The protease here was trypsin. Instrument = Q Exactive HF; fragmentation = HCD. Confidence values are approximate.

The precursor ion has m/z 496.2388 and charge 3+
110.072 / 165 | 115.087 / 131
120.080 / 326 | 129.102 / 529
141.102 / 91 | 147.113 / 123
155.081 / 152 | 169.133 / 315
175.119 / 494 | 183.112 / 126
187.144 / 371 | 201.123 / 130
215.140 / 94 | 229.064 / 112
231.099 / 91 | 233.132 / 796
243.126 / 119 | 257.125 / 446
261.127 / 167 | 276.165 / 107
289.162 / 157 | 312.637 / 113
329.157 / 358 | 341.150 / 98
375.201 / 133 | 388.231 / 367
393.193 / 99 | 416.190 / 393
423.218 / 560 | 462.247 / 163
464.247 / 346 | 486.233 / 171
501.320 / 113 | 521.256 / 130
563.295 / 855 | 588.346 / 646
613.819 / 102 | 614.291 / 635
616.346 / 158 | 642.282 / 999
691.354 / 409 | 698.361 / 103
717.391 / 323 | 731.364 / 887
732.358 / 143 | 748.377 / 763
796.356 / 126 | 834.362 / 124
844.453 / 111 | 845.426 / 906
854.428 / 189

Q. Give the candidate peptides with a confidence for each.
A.
  GDRSPEPGQTWTR (prob. 99%)

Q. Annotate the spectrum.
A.
155.081  int PG
175.119  y1
257.125  b5++
276.165  y2
312.637  b6-H2O++
329.157  b3
416.190  b4
423.218  y7++
462.247  y3
563.295  y4
614.291  a6
642.282  b6
691.354  y5
748.377  y6
796.356  b8
845.426  y7
Probable second peptide in the scan: M[Oxidation]LDLQNNK (2+), giving y1 147.113, b2 261.127, y3 375.201, y5 616.346, y6 731.364, y7 844.453